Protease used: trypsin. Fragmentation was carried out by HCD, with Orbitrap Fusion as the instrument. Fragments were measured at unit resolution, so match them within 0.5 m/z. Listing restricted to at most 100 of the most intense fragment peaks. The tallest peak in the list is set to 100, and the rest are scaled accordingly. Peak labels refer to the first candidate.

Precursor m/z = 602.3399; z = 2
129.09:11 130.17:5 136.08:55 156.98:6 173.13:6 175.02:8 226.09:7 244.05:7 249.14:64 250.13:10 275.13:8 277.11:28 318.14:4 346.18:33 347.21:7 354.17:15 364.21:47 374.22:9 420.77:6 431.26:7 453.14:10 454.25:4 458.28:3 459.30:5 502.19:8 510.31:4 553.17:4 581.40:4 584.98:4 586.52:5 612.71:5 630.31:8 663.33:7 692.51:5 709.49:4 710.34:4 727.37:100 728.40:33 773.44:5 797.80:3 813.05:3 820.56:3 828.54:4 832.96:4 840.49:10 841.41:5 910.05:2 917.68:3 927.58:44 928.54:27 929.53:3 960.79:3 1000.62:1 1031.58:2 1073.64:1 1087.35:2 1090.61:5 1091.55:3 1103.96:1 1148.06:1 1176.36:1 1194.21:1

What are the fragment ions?
275.13 y3, 374.22 y4, 502.19 y5, 630.31 y6, 727.37 y7, 840.49 y8, 420.77 y8^2, 927.58 y9, 1090.61 y10, 277.11 b2, 129.09 y1-18, 346.18 b3-18, 459.30 b4-18, 249.14 a2, 364.21 b3 or y7^2, 136.08 Imm-Y, 728.40 y7 M+1, 841.41 y8 M+1, 928.54 y9 M+1, 1091.55 y10 M+1

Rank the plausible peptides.
LYSLPQQVGAK (near certain)